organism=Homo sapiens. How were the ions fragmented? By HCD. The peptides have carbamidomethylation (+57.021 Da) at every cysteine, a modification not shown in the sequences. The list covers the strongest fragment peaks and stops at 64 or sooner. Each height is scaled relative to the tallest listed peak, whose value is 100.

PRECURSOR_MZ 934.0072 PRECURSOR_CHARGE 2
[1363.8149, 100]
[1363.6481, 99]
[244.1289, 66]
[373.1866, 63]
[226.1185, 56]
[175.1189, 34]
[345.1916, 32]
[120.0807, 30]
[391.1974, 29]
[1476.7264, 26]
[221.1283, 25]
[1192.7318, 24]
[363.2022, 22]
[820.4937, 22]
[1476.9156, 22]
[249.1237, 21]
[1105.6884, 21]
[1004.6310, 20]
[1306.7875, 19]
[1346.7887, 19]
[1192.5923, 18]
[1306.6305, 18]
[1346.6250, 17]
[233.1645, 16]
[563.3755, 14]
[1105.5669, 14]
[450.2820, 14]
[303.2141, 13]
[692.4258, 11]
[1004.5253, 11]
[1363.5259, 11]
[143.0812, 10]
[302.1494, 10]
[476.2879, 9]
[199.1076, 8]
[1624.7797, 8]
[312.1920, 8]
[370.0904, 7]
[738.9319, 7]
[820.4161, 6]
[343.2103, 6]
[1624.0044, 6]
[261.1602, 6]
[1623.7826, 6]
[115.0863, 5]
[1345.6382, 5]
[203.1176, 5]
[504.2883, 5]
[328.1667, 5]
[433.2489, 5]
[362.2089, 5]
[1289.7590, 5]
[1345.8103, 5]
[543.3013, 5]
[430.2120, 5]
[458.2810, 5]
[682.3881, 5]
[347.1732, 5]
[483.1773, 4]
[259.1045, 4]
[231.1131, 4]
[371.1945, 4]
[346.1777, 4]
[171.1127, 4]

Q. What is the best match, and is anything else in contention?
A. {"[+43.0058]-VTFIGNSTAIQELFKR": 0.99}

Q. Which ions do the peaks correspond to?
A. b(2) (244.13); b(3)-H2O (373.19); b(2)-H2O (226.12); y(1) (175.12); Imm-F (120.08); b(3) (391.20); a(3) (363.20); y(3) (450.28); y(2) (303.21); b(1) (143.08); a(1) (115.09); int TFI (362.21); int GNS (259.10); int IQE (371.19)

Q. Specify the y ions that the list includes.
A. y1, y2 and y3.

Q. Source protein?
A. Tubulin beta chain (TUBB, P07437), residues 365 to 380.

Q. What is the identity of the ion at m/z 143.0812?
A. m/z 143.0812, ion b(1), the first residue (V), charge 1+.